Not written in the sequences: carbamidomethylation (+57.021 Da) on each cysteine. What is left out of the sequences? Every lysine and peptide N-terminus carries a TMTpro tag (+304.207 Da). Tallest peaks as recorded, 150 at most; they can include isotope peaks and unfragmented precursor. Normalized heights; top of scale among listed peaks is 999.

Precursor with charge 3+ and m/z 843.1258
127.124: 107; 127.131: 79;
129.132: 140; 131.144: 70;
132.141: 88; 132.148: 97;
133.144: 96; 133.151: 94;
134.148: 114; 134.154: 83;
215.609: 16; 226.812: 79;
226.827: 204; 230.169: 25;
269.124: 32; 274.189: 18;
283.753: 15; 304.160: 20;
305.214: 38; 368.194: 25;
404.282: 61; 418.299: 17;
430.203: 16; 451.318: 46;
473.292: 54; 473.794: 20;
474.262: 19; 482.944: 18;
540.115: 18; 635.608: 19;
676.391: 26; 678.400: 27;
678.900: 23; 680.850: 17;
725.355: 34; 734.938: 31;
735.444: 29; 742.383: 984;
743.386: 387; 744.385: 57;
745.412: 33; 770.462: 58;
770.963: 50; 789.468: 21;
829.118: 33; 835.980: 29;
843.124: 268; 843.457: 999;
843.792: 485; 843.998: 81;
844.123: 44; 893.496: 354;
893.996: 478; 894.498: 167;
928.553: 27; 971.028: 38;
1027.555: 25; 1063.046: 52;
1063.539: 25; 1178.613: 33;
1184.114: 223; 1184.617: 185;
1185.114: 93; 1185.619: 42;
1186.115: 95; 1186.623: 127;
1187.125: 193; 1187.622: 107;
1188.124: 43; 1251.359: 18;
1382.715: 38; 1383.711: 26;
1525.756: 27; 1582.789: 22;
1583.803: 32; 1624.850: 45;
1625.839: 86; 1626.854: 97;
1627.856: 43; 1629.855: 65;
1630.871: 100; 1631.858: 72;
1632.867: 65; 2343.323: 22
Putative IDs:
  VGGGTLRPEALLAMDPGNVAER (confident, 99%)
Formula: C102[13C]7H184N30[15N]2O34S
Monoisotopic mass: 2526.3549 Da
Error: +0.3 ppm
Bond coverage: 11 of 21
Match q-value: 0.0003
Stretches of unproven order: G2-T5, P8-L11, P16-N18, V19-A20, E21-R22
Interpreted peaks: reporter = 127.124 | reporter = 127.131 | reporter = 129.132 | reporter = 131.144 | reporter = 132.141 | reporter = 132.148 | reporter = 133.144 | reporter = 133.151 | reporter = 134.148 | reporter = 134.154 | PGN internal = 269.124 | y2 = 304.160 | cleaved tag = 305.214 | PGNV internal = 368.194 | b1 = 404.282 | b7^2 = 473.292 | b7^2 isotope = 473.794 | y4 = 474.262 | b5 = 676.391 | b11^2 = 678.400 | b11^2 isotope = 678.900 | y7-NH3 = 725.355 | b12^2 = 734.938 | b12^2 isotope = 735.444 | y7 = 742.383 | y7 isotope = 743.386 | y7 2nd isotope = 744.385 | b13^2 = 770.462 | b13^2 isotope = 770.963 | b6 = 789.468 | b14^2 = 835.980 | parent^3 = 843.124 | b15^2 = 893.496 | b15^2 isotope = 893.996 | b15^2 2nd isotope = 894.498 | b7-NH3 = 928.553 | b18^2 = 1027.555 | y15 = 1582.789 | y15 isotope = 1583.803

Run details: Sample origin: Bdellovibrio bacteriovorus HD100. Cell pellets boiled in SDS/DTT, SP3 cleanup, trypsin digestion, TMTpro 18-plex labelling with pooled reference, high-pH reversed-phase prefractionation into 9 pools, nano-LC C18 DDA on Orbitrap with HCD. Sample details: strain: HD100 and K-12 MG1655; material: cell pellet; genotype: wild type; medium: Ca/HEPES buffer. The peptides come from proteins digested with trypsin. Instrument: Orbitrap Fusion Lumos.